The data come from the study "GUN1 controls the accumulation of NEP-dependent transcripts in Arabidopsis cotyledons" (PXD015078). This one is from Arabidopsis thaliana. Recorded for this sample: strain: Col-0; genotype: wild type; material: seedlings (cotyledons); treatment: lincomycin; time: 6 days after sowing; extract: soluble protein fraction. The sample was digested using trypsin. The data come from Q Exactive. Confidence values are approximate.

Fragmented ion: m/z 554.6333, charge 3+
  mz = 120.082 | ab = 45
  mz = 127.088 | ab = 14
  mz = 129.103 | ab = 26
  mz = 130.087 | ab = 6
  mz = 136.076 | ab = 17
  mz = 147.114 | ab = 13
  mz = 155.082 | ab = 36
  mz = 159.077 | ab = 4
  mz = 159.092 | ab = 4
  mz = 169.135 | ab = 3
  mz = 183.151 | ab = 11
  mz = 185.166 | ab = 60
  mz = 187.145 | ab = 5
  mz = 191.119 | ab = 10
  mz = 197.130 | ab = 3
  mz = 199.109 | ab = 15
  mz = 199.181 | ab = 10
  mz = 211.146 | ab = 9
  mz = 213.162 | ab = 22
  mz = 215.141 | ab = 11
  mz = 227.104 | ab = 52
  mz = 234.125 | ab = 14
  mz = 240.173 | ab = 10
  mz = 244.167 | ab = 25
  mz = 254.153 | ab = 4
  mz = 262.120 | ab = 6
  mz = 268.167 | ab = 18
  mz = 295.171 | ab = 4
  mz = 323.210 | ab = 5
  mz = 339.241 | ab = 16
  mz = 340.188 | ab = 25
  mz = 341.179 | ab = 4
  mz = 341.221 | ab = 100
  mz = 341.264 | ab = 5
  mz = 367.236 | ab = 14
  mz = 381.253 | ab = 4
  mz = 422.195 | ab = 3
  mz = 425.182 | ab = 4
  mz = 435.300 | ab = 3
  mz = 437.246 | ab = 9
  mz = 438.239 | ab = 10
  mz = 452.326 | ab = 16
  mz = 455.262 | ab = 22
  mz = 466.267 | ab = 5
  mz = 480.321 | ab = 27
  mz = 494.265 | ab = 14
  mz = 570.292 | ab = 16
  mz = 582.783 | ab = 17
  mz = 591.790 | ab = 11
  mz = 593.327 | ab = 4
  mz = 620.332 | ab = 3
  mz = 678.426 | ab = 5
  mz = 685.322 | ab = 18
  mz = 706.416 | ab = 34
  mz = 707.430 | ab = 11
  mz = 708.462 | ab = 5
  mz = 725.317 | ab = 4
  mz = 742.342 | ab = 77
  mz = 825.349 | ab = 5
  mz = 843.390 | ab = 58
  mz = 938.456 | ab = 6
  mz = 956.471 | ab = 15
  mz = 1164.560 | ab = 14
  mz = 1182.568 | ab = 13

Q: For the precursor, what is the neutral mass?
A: 1660.878 Da, i.e. (m/z − 1.00728) × 3.

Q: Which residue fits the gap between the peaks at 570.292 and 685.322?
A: Taking the difference yields 115.030, in agreement with aspartate (D), residue mass 115.027.

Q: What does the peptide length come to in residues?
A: Peptide length = 16 residues.

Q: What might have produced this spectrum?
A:
* IVGPLPELTGDDNPPK - high, 99%

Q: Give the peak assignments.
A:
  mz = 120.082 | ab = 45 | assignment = none
  mz = 127.088 | ab = 14 | assignment = GP-CO internal
  mz = 129.103 | ab = 26 | assignment = y1-H2O
  mz = 130.087 | ab = 6 | assignment = y1-NH3
  mz = 136.076 | ab = 17 | assignment = none
  mz = 147.114 | ab = 13 | assignment = y1
  mz = 155.082 | ab = 36 | assignment = GP internal
  mz = 159.077 | ab = 4 | assignment = TG internal
  mz = 159.092 | ab = 4 | assignment = none
  mz = 169.135 | ab = 3 | assignment = none
  mz = 183.151 | ab = 11 | assignment = PL-CO internal
  mz = 185.166 | ab = 60 | assignment = a2
  mz = 187.145 | ab = 5 | assignment = LT-CO internal
  mz = 191.119 | ab = 10 | assignment = none
  mz = 197.130 | ab = 3 | assignment = LT-H2O internal
  mz = 199.109 | ab = 15 | assignment = PE-CO internal
  mz = 199.181 | ab = 10 | assignment = none
  mz = 211.146 | ab = 9 | assignment = PL internal
  mz = 213.162 | ab = 22 | assignment = b2
  mz = 215.141 | ab = 11 | assignment = LT internal
  mz = 227.104 | ab = 52 | assignment = PE internal
  mz = 234.125 | ab = 14 | assignment = none
  mz = 240.173 | ab = 10 | assignment = none
  mz = 244.167 | ab = 25 | assignment = y2
  mz = 254.153 | ab = 4 | assignment = VGP internal
  mz = 262.120 | ab = 6 | assignment = none
  mz = 268.167 | ab = 18 | assignment = GPL internal
  mz = 295.171 | ab = 4 | assignment = none
  mz = 323.210 | ab = 5 | assignment = y3-H2O
  mz = 339.241 | ab = 16 | assignment = a4
  mz = 340.188 | ab = 25 | assignment = LPE internal
  mz = 341.179 | ab = 4 | assignment = none
  mz = 341.221 | ab = 100 | assignment = y3
  mz = 341.264 | ab = 5 | assignment = none
  mz = 367.236 | ab = 14 | assignment = b4
  mz = 381.253 | ab = 4 | assignment = none
  mz = 422.195 | ab = 3 | assignment = y8++
  mz = 425.182 | ab = 4 | assignment = none
  mz = 435.300 | ab = 3 | assignment = none
  mz = 437.246 | ab = 9 | assignment = none
  mz = 438.239 | ab = 10 | assignment = y4-NH3
  mz = 452.326 | ab = 16 | assignment = a5
  mz = 455.262 | ab = 22 | assignment = y4
  mz = 466.267 | ab = 5 | assignment = none
  mz = 480.321 | ab = 27 | assignment = b5
  mz = 494.265 | ab = 14 | assignment = none
  mz = 570.292 | ab = 16 | assignment = y5
  mz = 582.783 | ab = 17 | assignment = y11-H2O++
  mz = 591.790 | ab = 11 | assignment = y11++
  mz = 593.327 | ab = 4 | assignment = none
  mz = 620.332 | ab = 3 | assignment = none
  mz = 678.426 | ab = 5 | assignment = a7
  mz = 685.322 | ab = 18 | assignment = y6
  mz = 706.416 | ab = 34 | assignment = b7
  mz = 707.430 | ab = 11 | assignment = none
  mz = 708.462 | ab = 5 | assignment = none
  mz = 725.317 | ab = 4 | assignment = y7-NH3
  mz = 742.342 | ab = 77 | assignment = y7
  mz = 825.349 | ab = 5 | assignment = none
  mz = 843.390 | ab = 58 | assignment = y8
  mz = 938.456 | ab = 6 | assignment = y9-H2O
  mz = 956.471 | ab = 15 | assignment = y9
  mz = 1164.560 | ab = 14 | assignment = y11-H2O
  mz = 1182.568 | ab = 13 | assignment = y11

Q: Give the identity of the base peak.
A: m/z 341.221 is y3: the last 3 residues (PPK), charge 1+.

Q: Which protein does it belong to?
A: Flavonol synthase/flavanone 3-hydroxylase (FLS1, Q96330), residues 301 to 316; the same sequence is also encoded elsewhere (other genes: 1).

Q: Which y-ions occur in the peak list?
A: y1, y2, y3, y4, y5, y6, y7, y8, y9 and y11.

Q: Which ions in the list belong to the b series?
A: b2, b4, b5 and b7.